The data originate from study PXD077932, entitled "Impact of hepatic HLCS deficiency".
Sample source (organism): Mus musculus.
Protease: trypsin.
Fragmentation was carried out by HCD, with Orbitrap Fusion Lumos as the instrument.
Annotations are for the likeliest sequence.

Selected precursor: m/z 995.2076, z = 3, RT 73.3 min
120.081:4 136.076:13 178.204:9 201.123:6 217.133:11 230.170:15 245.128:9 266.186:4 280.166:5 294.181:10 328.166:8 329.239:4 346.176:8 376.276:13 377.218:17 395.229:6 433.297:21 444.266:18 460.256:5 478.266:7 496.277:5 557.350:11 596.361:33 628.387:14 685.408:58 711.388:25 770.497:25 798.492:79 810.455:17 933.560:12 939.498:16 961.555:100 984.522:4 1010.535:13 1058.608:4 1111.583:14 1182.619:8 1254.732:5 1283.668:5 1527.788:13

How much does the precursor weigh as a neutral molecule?
It is 2982.601 Da, since (m/z − 1.00728) × 3 gives that value.

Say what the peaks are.
| m/z | ion |
|---|---|
| 376.28 | y1 +K[+229.1629] |
| 433.30 | y2 +G |
| 596.36 | y3 +Y |
| 711.39 | y4 +D |
| 810.46 | y5 +V |
| 939.50 | y6 +E |
| 1010.54 | y7 +A |
| 1111.58 | y8 +T |
| 1182.62 | y9 +A |
| 1283.67 | y10 +T |
| 1527.79 | y12 +PF |
| 329.24 | b1 +[+229.1629]-V |
| 444.27 | b2 +D |
| 557.35 | b3 +I |
| 628.39 | b4 +A |
| 685.41 | b5 +G |
| 798.49 | b6 +I |
| 961.56 | b7 +Y |
| 1058.61 | b8 +P |
| 1254.73 | b10 +PV |
| 770.50 | a6 |
| 933.56 | a7 |
| 201.12 | internal-VT |
| 217.13 | internal-PF-CO |
| 245.13 | internal-PF |
| 294.18 | internal-PPV |
| 328.17 | internal-TPF-H2O |
| 346.18 | internal-TPF |
| 395.23 | internal-PPVT |
| 496.28 | internal-PPVTT |
| 120.08 | imm. F |
| 136.08 | imm. Y |
| 230.17 | intact tag |

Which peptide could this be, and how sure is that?
[+229.1629]-VDIAGIYPPVTTPFTATAEVDYGK[+229.1629] (almost certain, 99%)

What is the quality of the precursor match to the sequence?
The computed m/z is 995.2071; the error is therefore +0.5 ppm.

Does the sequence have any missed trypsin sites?
Zero.

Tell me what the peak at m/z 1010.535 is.
It is y7 at m/z 1010.535: the last 7 residues (AEVDYGK), charge 1+.

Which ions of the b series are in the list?
b1, b2, b3, b4, b5, b6, b7, b8 and b10.